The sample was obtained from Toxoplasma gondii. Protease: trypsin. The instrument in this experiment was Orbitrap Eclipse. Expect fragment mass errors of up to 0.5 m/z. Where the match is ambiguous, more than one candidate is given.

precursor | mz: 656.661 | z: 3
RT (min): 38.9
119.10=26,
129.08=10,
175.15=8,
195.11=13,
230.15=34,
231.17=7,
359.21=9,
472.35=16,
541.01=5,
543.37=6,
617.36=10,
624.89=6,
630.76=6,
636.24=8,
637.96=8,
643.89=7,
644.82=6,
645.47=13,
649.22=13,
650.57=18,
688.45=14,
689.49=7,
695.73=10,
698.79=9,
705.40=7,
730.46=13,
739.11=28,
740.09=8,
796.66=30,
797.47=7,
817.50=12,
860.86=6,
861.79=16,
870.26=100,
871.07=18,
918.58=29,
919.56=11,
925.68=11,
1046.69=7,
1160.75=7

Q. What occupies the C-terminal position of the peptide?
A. The residue is arginine (R).

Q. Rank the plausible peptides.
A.
1. TQFDSTQNKTETDIALR, 99%

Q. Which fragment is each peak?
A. 175.15 is y1; 230.15 is b2; 359.21 is y3 or b3-H2O; 472.35 is y4; 688.45 is y6; 689.49 is y6 M+1; 695.73 is y12^2+; 739.11 is y13^2+; 796.66 is y14^2+ or b14-H2O^2+; 817.50 is y7; 870.26 is y15^2+; 918.58 is y8; 919.56 is y8 M+1; 1046.69 is y9; 1160.75 is y10

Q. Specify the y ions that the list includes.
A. y1, y4, y6, y7, y8, y9, y10, y12, y13 and y15.

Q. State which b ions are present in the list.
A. b2.